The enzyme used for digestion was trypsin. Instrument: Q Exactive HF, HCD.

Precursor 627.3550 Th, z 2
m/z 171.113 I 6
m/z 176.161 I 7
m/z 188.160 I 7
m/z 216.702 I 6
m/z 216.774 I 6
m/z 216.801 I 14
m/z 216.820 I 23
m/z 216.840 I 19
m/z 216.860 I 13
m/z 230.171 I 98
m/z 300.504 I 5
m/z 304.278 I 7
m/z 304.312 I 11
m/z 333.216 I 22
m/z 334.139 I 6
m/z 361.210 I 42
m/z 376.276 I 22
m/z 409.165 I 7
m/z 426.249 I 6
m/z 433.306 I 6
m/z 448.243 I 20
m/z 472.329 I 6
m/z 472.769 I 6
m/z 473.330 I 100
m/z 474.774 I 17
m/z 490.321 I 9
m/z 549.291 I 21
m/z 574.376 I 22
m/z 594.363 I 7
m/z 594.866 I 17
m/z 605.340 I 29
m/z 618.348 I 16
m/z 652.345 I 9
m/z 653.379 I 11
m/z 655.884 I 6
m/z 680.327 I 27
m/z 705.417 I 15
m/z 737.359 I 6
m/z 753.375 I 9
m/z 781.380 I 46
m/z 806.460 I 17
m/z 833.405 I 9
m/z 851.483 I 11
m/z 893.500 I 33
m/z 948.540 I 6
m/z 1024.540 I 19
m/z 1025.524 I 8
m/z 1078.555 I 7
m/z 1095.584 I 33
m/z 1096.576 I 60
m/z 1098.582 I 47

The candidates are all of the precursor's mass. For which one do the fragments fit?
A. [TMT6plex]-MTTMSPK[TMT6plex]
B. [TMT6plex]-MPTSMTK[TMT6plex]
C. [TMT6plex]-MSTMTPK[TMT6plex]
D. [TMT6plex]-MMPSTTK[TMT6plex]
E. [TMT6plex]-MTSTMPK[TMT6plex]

The answer is C, [TMT6plex]-MSTMTPK[TMT6plex].

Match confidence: 99%
Ion assignments: intact tag at 230.171, a1+ at 333.216, b1+ at 361.210, y1+ at 376.276, b2+ at 448.243, y2+ at 473.330, b3+ at 549.291, y3+ at 574.376, parent-H2O++ at 618.348, b4+ at 680.327, y4+ at 705.417, b5+ at 781.380, y5+ at 806.460, y6+ at 893.500